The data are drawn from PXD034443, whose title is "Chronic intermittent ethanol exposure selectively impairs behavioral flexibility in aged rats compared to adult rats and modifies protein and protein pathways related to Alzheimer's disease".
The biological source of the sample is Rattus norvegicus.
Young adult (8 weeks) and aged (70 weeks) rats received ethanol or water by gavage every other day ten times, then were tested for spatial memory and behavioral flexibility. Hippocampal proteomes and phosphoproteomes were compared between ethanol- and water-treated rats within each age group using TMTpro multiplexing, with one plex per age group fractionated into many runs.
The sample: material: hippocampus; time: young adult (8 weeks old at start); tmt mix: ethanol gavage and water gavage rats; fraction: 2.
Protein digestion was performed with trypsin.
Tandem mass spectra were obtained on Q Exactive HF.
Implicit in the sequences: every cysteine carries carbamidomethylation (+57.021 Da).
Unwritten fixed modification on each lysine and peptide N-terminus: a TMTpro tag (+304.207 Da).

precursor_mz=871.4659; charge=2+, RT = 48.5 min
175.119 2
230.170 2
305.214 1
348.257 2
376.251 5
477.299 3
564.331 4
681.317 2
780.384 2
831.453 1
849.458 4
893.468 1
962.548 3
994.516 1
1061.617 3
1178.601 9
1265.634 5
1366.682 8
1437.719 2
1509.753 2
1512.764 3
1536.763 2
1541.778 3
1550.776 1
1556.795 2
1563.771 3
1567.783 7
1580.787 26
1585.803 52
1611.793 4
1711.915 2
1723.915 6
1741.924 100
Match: ATSPSTLVSTGSSSR
Estimated confidence: firm
Modifications: only the fixed ones; Molecular formula: C65[13C]7H125N19[15N]2O28; Theoretical neutral mass: 1740.9178 Da; Precursor error: -0.3 ppm; Share of listed intensity explained: 57%; Bond coverage: 8 of 14; From protein: Microtubule-associated protein 4 (Map4, Q5M7W5); Protein positions: 784-798; Species: Rattus norvegicus; Precursor neutral mass: 1740.917 Da; Order not shown by the fragments: P4-S5, S9-S14
What each peak is: 175.119 y_1; 305.214 tag ion; 348.257 a_1; 376.251 b_1; 477.299 b_2; 564.331 b_3; 681.317 y_7; 780.384 y_8; 831.453 b_6-18; 849.458 b_6; 893.468 y_9; 962.548 b_7; 994.516 y_10; 1061.617 b_8; 1178.601 y_12; 1265.634 y_13; 1366.682 y_14; 1741.924 precursor